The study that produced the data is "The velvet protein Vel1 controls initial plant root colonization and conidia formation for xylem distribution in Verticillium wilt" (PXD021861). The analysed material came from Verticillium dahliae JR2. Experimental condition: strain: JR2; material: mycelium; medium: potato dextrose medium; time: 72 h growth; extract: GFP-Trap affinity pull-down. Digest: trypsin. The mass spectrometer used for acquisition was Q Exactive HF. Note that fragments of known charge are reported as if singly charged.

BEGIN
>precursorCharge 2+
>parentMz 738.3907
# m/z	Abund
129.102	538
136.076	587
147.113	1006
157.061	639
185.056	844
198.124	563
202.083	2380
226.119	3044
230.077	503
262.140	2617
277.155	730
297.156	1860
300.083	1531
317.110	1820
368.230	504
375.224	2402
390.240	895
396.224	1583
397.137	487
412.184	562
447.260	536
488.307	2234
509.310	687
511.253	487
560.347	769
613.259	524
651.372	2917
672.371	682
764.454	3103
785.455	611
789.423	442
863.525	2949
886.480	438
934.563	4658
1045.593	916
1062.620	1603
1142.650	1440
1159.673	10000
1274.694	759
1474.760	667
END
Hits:
1. SNDPQAVIYLIDK: very high
Modified residues: none; Chemical formula: C66H106N16O22; Theoretical neutral mass: 1474.7668 Da; Precursor error: +0.1 ppm; Bonds covered: 11 of 12; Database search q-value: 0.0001; Order taken from the database: S1-N2
Assignments: 129.102: y1-H2O, 136.076: Y immonium, 147.113: y1, 185.056: b2-NH3, 198.124: internal PQ-CO, 202.083: b2, 226.119: internal PQ, 230.077: internal ND, 262.140: y2, 277.155: internal IY, 297.156: internal PQA, 300.083: b3-NH3, 317.110: b3, 375.224: y3, 390.240: internal IYL, 396.224: internal PQAV, 397.137: b4-NH3, 412.184: internal DPQA, 447.260: internal AVIY, 488.307: y4, 509.310: internal PQAVI, 613.259: b6, 651.372: y5, 672.371: internal PQAVIY, 764.454: y6, 863.525: y7, 934.563: y8, 1045.593: y9-NH3, 1062.620: y9, 1142.650: y10-NH3, 1159.673: y10, 1274.694: y11